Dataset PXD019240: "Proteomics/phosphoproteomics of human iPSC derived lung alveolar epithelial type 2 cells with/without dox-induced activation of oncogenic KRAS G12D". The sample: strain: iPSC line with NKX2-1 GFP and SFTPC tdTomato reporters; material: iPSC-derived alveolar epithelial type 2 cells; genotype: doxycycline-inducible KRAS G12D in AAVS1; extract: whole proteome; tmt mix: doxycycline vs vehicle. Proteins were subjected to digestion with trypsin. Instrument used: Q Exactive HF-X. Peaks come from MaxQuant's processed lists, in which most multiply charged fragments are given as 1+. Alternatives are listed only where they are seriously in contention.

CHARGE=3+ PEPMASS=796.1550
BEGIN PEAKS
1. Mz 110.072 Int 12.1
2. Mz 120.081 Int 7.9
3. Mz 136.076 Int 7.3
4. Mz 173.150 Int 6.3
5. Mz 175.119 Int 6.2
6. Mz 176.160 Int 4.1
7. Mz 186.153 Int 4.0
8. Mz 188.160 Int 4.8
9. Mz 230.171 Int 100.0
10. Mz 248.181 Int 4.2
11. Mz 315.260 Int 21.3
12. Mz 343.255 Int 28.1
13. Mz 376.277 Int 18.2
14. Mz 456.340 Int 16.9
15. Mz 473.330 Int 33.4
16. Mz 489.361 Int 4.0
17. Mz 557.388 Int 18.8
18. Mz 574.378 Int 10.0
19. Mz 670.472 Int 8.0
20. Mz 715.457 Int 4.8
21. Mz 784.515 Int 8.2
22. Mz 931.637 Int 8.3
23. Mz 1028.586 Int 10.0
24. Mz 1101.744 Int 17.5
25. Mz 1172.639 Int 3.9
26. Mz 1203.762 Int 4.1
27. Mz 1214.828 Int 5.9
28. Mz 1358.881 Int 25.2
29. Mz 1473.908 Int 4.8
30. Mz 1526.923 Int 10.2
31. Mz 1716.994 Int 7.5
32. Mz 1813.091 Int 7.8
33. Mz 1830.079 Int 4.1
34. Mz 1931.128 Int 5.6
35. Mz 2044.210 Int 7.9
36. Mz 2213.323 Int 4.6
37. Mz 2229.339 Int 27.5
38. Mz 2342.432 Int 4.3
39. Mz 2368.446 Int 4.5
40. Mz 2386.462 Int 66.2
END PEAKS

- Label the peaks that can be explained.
  tag ion at 230.17; precursor at 2386.46; y2 at 473.33; b1 at 343.26; y9 at 1358.88; a1 at 315.26; b3 at 557.39; y1 at 376.28; y6 at 1101.74; b2 at 456.34; y3 at 574.38; b7 at 1028.59; y4 at 931.64; b5 at 784.52; b4 at 670.47; y15 at 2044.21; b13 at 1813.09; y12 at 1716.99; y7 at 1214.83; y14 at 1931.13; y10 at 1473.91; y13 at 1830.08; b9 at 1172.64

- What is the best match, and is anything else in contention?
  * (+229.16)-ILTINEDGSLGLK(+229.16)TPK(+229.16) (0.99)

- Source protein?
  Zinc finger protein 148 (ZNF148, Q9UQR1), residues 154 to 169.